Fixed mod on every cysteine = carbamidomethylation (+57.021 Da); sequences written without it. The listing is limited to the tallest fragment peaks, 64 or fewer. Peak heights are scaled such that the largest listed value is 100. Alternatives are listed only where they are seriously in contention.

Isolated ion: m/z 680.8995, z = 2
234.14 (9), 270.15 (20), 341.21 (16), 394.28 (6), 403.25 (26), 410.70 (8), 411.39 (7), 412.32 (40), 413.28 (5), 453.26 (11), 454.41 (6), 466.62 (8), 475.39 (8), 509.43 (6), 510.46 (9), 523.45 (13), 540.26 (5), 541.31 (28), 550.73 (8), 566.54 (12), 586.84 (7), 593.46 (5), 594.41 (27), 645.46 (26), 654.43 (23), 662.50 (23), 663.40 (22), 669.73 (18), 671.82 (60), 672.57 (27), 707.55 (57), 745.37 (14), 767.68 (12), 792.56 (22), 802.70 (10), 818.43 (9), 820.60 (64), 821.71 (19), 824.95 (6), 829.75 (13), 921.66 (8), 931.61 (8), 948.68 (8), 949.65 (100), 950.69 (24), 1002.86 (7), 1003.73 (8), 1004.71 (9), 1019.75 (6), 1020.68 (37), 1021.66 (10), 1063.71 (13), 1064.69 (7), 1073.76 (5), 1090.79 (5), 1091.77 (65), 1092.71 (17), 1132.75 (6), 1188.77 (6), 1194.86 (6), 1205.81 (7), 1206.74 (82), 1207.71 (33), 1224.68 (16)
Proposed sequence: R[Label:13C(6)15N(4)]LNSIIIEAADK[Label:13C(6)15N(2)]
P(correct): 0.99
Mods: a heavy SILAC label on R1 and a heavy SILAC label on K12
Formula: C46[13C]12H103N11[15N]6O19
Theoretical neutral mass: 1359.7841 Da
Precursor error: +0.3 ppm
Share of listed intensity explained: 68%
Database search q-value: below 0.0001
Source protein: Methylenetetrahydrofolate--tRNA-(uracil-5-)-methyltransferase TrmFO (trmFO, A6QGF1)
Organism: Staphylococcus aureus
Neutral mass: 1359.784 Da
Order not shown by the fragments: L2-I5
Ion assignments:
mz,ion
949.65,b8
1206.74,b11
1091.77,b10
820.60,b7
671.82,prec-H2O++
707.55,b6
412.32,y4
1020.68,b9
1207.71,b11 isotope
541.31,y5
594.41,b5
950.69,b8 isotope
654.43,y6
792.56,a7
270.15,y2
821.71,b7 isotope
1092.71,b10 isotope
341.21,y3
1063.71,a10 or y10-H2O
453.26,a4
1021.66,b9 isotope
921.66,a8
1003.73,b9-NH3
931.61,b8-H2O
1188.77,b11-H2O
1194.86,y11
1073.76,b10-H2O
413.28,y4 isotope

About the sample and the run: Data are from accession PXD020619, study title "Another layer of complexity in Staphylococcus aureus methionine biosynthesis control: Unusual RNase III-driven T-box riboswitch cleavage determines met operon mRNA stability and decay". Biological source: Staphylococcus aureus subsp. aureus str. Newman. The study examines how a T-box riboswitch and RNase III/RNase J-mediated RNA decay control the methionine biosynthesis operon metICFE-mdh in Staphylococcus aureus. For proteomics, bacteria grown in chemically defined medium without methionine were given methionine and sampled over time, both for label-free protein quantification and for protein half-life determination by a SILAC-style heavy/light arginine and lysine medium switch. Experimental condition: strain: Newman; material: cells; medium: chemically defined medium without methionine; treatment: methionine addition after methionine deprivation; dose: 10 mM methionine. Proteins were subjected to digestion with trypsin. The fragment scans are low resolution (about ±0.5 m/z).